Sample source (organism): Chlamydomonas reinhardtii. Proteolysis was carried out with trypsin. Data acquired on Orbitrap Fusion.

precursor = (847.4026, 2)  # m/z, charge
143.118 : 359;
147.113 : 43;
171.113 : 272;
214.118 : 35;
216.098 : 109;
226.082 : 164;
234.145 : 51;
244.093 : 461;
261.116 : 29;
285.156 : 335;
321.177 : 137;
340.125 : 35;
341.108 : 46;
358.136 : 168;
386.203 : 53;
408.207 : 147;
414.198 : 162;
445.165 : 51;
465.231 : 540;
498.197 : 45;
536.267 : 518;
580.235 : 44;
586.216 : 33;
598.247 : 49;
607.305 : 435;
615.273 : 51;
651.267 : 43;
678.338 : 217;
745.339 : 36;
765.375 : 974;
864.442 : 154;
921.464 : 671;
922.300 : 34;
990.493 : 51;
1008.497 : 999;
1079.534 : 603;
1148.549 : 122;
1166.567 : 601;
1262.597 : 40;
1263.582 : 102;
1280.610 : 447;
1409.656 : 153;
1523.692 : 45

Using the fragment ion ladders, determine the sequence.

The 2+ precursor at m/z 847.4026 corresponds to a neutral mass of 1692.791 Da.

Start at 19.018 (water plus a proton) and follow the y series from the C-terminus:
y1 147.113: +128.095 = K
y2 234.145: +87.032 = S
y3 321.177: +87.032 = S
y4 408.207: +87.030 = S
y5 465.231: +57.024 = G
y6 536.267: +71.036 = A
y7 607.305: +71.038 = A
y8 678.338: +71.033 = A
y9 765.375: +87.037 = S
y10 864.442: +99.067 = V
y11 921.464: +57.022 = G
y12 1008.497: +87.033 = S
y13 1079.534: +71.037 = A
y14 1166.567: +87.033 = S
y15 1280.610: +114.043 = N
y16 1409.656: +129.046 = E
y17 1523.692: +114.036 = N
From the final y ion to the whole peptide (MH+): 170.11 = possibly A + V, or G + L/I (order not shown)

In the b series, reading runs from the N-terminus and begins at a proton (1.007):
b2 171.113: +170.106 = possibly A + V, or G + L/I (order not shown)
b3 285.156: +114.043 = N
b4 414.198: +129.042 = E
b6 615.273: +201.075 = possibly N + S (order not shown)

Reading, N- to C-terminus: [170.106]NENSASGVSAAAGSSSK (unresolved stretches are given as masses).

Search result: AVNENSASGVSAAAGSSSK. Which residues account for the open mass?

170.106: AV, 170.106 by calculation
The whole peptide comes to 1692.791 Da, against 1692.791 measured.

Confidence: 99%
Labelled peaks: y1 147.113, y2 234.145, y3 321.177, y4 408.207, y5 465.231, y6 536.267, y7 607.305, y8 678.338, y9 765.375, y10 864.442, y11 921.464, y12 1008.497, y13 1079.534, y14 1166.567, y15 1280.610, y16 1409.656, y17 1523.692, b2 171.113, b3 285.156, b4 414.198, b6 615.273, y12-H2O 990.493, y14-H2O 1148.549, y15-H2O 1262.597, y15-NH3 1263.582, b6-NH3 598.247, a2 143.118, a4 386.203, internal VN 214.118, internal ASG 216.098, internal NE-H2O 226.082, internal NE 244.093, internal NEN-H2O 340.125, internal NEN 358.136, internal NENS 445.165